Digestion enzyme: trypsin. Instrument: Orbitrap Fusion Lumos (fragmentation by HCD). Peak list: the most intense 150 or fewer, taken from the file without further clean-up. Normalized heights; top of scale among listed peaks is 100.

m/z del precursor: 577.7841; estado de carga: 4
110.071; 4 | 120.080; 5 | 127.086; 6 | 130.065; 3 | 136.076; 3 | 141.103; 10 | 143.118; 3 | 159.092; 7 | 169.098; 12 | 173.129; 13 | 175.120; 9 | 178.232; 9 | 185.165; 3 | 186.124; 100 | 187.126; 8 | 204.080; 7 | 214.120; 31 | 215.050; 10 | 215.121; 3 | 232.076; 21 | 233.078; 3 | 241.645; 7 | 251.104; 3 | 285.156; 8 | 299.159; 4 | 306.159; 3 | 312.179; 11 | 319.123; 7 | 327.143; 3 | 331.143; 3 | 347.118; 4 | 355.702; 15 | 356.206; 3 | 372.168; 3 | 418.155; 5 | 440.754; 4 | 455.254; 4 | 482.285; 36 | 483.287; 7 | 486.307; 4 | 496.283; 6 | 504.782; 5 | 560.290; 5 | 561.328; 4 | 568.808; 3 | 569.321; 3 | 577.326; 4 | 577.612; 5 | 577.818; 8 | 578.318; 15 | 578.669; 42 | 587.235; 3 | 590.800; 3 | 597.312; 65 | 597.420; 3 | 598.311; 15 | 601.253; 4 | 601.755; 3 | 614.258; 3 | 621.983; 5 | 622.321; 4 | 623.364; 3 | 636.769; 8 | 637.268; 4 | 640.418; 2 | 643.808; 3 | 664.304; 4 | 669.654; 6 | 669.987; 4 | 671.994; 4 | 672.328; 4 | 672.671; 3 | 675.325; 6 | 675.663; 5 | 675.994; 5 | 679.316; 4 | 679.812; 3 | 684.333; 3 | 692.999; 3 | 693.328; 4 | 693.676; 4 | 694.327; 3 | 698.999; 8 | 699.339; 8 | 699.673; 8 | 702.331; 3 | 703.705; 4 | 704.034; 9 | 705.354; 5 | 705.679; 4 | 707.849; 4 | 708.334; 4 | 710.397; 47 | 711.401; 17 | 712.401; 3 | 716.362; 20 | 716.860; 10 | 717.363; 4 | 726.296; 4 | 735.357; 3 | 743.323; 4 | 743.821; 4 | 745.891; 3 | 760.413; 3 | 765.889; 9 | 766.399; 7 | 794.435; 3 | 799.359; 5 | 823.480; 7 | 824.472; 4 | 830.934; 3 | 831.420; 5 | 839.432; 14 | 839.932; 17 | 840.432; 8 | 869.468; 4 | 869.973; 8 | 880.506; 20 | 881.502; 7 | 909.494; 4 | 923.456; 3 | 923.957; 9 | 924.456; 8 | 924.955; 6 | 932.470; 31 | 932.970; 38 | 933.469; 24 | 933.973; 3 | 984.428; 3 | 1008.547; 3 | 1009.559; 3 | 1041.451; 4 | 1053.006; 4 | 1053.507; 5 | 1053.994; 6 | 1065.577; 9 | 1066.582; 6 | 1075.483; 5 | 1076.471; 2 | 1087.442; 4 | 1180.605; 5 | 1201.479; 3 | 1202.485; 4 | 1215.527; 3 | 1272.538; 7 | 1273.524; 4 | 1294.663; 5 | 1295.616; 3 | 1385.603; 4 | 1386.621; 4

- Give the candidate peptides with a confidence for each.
  NVAC(+57.02)WFVHNN(+0.98)GQGLIDGIHR, probability 95%

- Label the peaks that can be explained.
  175.120	y1
312.179	y2
482.285	y4
241.645	y4++
597.312	y5
299.159	y5++
710.397	y6
355.702	y6++
823.480	y7
880.506	y8
440.754	y8++
1008.547	y9
504.782	y9++
1065.577	y10
1180.605	y11
590.800	y11++
1294.663	y12
716.362	y13++
765.889	y14++
839.432	y15++
932.470	y16++
621.983	y16+++
675.325	y17+++
698.999	y18+++
214.120	b2
285.156	b3
743.323	b13++
707.849	y13-NH3++
923.456	y16-H2O++
923.957	y16-NH3++
186.124	a2
204.080	internal AC(+57.02)-CO
232.076	internal AC(+57.02)
319.123	internal C(+57.02)W-CO
331.143	internal VAC(+57.02)
347.118	internal C(+57.02)W
418.155	internal AC(+57.02)W
110.071	H immonium
120.080	F immonium
159.092	W immonium
187.126	a2 isotope
215.121	b2 isotope
233.078	internal AC(+57.02) isotope
356.206	y6++ isotope
483.287	y4 isotope
598.311	y5 isotope
622.321	y16+++ isotope
675.663	y17+++ isotope
675.994	y17+++ 2nd isotope
699.339	y18+++ isotope
699.673	y18+++ 2nd isotope
711.401	y6 isotope
712.401	y6 2nd isotope
716.860	y13++ isotope
717.363	y13++ 2nd isotope
743.821	b13++ isotope
839.932	y15++ isotope
840.432	y15++ 2nd isotope
881.502	y8 isotope
924.456	y16-NH3++ isotope
924.955	y16-NH3++ 2nd isotope
932.970	y16++ isotope
933.469	y16++ 2nd isotope
933.973	y16++ 3rd isotope
1009.559	y9 isotope
1066.582	y10 isotope

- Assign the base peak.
  The peak at m/z 186.124 is the ion a2, which here means the first 2 residues (NV), charge 1+, minus CO.